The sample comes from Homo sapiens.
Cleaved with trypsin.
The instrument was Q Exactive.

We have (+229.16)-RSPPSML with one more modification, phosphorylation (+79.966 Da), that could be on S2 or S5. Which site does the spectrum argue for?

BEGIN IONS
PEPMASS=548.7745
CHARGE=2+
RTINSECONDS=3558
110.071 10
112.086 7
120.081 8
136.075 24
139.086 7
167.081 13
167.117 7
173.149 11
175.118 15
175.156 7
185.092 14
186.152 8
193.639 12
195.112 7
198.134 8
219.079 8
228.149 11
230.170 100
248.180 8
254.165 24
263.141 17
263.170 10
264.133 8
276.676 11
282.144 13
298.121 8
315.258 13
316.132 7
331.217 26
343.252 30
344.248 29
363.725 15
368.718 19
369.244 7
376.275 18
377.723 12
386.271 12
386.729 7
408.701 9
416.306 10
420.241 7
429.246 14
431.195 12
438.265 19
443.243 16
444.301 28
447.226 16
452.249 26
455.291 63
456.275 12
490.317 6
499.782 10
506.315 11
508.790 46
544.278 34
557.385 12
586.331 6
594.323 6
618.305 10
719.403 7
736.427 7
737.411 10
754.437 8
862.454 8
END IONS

Ion evidence (y(4) at 447.226 and y(5) at 544.278) fits S2, not S5. Site = S2; peptide = (+229.16)-RS(+79.97)PPSML.

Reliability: 95%
Assignments: {"112.086": "immonium R-NH3", "230.170": "whole tag", "263.141": "y(2)", "368.718": "b(5)-H3PO4++", "386.271": "b(1)", "408.701": "b(5)-H2O++", "447.226": "y(4)", "455.291": "b(2)-H3PO4", "499.782": "precursor-H3PO4++", "544.278": "y(5)", "736.427": "b(5)-H3PO4"}